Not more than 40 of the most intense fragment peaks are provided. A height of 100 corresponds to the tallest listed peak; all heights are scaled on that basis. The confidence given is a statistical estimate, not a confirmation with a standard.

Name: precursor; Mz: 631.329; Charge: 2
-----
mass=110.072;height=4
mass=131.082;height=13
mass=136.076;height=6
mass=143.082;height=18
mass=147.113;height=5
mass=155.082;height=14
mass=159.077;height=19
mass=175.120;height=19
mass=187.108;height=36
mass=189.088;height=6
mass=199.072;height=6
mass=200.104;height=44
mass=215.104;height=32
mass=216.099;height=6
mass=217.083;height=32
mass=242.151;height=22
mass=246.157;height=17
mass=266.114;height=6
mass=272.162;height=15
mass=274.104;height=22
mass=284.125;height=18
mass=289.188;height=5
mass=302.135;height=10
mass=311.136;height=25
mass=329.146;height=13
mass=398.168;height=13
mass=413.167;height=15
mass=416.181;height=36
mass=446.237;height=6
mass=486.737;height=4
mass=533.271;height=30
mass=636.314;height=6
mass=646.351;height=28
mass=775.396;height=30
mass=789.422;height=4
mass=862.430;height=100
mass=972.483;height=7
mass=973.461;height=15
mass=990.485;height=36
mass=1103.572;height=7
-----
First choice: SALQSELSAEAR
Reliability: very high, 99%
PTMs: none
Elemental formula: C51H88N16O21
Monoisotopic mass: 1260.6310 Da
Share of listed intensity explained: 55%
Bond coverage: 9 of 11
Protein's organism: Homo sapiens
Observed mass: 1260.643 Da
Matched peaks:
ion	m/z
a2	131.082
b2	159.077
y1	175.120
SE-CO internal	189.088
SE-H2O internal	199.072
QS internal	216.099
SE internal	217.083
LQ internal	242.151
y2	246.157
b3	272.162
y4	446.237
y5	533.271
y6	646.351
y7	775.396
y8	862.430
y9-H2O	972.483
y9-NH3	973.461
y9	990.485
y10	1103.572

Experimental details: The sample originates from Homo sapiens. MS2 fragmentation method: HCD.